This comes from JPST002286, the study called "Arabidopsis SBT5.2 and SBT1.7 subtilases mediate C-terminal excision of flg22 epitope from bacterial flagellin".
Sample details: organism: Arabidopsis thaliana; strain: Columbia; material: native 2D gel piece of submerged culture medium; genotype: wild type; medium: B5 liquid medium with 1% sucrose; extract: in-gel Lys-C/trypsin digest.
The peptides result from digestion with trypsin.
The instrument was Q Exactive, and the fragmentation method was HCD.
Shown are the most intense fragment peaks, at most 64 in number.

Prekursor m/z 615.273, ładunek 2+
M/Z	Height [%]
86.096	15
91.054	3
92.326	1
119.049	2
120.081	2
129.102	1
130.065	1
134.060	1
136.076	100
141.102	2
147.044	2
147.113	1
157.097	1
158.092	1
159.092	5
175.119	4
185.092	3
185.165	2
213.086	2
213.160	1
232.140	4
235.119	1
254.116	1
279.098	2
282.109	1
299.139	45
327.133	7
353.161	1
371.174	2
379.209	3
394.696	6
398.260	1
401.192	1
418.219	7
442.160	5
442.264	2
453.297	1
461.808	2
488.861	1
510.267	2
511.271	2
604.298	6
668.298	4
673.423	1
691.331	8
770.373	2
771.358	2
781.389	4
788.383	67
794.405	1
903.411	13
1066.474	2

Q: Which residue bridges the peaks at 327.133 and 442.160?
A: The step is 115.027; aspartate (D) has residue mass 115.027 and matches it.

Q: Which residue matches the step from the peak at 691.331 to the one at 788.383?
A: The spacing comes out at 97.052. That corresponds to proline (P), residue mass 97.053.

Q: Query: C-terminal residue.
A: Arginine, R.

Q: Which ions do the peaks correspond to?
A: 175.12 = y1; 232.14 = y2; 418.22 = y3; 604.30 = y4; 691.33 = y5; 788.38 = y6; 394.70 = y6++; 903.41 = y7; 1066.47 = y8; 327.13 = b2; 442.16 = b3; 158.09 = y1-NH3; 401.19 = y3-NH3; 770.37 = y6-H2O; 771.36 = y6-NH3; 299.14 = a2; 157.10 = int(PS-CO); 185.09 = int(PS); 213.09 = int(DP); 279.10 = int(YD); 353.16 = int(PSW-H2O); 371.17 = int(PSW); 136.08 = Imm-Y; 159.09 = Imm-W

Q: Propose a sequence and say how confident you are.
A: YYDPSWWGR, 99%